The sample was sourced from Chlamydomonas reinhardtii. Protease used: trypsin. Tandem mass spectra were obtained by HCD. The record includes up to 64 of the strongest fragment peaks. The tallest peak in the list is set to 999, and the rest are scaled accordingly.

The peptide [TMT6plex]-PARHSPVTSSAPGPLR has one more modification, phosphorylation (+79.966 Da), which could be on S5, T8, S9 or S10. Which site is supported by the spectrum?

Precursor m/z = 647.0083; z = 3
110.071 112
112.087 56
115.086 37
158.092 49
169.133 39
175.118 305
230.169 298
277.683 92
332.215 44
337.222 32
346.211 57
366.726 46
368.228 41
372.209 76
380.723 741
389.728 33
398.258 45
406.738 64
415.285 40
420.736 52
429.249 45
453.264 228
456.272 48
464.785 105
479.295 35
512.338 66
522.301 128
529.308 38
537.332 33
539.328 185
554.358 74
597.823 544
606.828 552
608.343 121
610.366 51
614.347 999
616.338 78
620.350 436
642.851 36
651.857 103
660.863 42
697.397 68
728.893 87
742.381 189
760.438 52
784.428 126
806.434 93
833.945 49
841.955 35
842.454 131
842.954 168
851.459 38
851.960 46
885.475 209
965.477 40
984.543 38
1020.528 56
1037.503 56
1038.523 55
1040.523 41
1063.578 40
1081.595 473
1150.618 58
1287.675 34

Answer: S5 ([TMT6plex]-PARHS[Phospho]PVTSSAPGPLR). The ions y9 at 885.475, y10 at 984.543 and y11 at 1081.595 fit S5 and not T8. What is seen for y8 at 784.428, y9 at 885.475 and y11 at 1081.595 fits S5 and does not fit S9. Checked against y8 at 784.428, y9 at 885.475 and y11 at 1081.595: S5 fits, no fit for S10.

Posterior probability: 99%
Assignments: {"110.071": "imm(H)", "112.087": "imm(R-17)", "158.092": "y1-17", "175.118": "y1", "230.169": "cleaved tag", "277.683": "b3^2+", "346.211": "b4^2+", "368.228": "y3-17", "380.723": "b5-98^2+", "398.258": "b2", "429.249": "b6-98^2+", "522.301": "y5-17", "529.308": "b8-98^2+", "537.332": "b3-17", "539.328": "y5", "554.358": "b3", "610.366": "y6", "614.347": "prec-98^3+", "616.338": "b10-98^2+", "651.857": "b11-98^2+", "697.397": "y7", "728.893": "b13-98^2+", "760.438": "b5-98", "784.428": "y8", "885.475": "y9", "984.543": "y10", "1037.503": "b7-17", "1063.578": "y11-18", "1081.595": "y11", "1150.618": "y12-98", "1287.675": "y13-98"}